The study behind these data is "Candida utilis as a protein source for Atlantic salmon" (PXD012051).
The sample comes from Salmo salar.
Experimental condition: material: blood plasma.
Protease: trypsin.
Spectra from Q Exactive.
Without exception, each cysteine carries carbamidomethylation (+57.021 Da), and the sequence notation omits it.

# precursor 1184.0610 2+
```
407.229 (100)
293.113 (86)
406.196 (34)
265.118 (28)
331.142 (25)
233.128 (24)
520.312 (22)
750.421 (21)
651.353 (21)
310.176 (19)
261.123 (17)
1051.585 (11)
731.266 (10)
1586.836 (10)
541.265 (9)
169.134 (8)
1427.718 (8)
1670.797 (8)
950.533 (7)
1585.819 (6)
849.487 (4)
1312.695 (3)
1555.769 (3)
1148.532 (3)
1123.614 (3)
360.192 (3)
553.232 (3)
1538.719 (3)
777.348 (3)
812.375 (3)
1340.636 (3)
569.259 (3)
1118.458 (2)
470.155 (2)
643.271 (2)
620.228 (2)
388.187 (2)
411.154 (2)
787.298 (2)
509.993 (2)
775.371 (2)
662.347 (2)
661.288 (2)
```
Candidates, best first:
1) YELYQDQDNFTTVVMLPYK | very strong, 99%
Mods: none | Chemical formula: C109H159N23O34S | Monoisotopic mass: 2366.1141 Da | Error: -2.8 ppm | Explained intensity: 80% | Bond coverage: 15 of 18 | Protein match: Alpha-1-antitrypsin homolog (LOC106608112, A0A1S3SAE4) | Location: 259-277 | Species: Salmo salar | Order taken from the database: Y1-E2, N9-F10, Y18-K19
Fragment annotation:
| m/z | ion |
|---|---|
| 233.128 | int PY-28 |
| 261.123 | int PY |
| 265.118 | a2 |
| 293.113 | b2 |
| 310.176 | y2 |
| 388.187 | b3-18 |
| 406.196 | b3 |
| 407.229 | y3 |
| 520.312 | y4 |
| 541.265 | a4 |
| 569.259 | b4 |
| 651.353 | y5 |
| 750.421 | y6 |
| 849.487 | y7 |
| 950.533 | y8 |
| 1051.585 | y9 |
| 1312.695 | y11 |
| 1427.718 | y12 |
| 1555.769 | y13 |
| 1670.797 | y14 |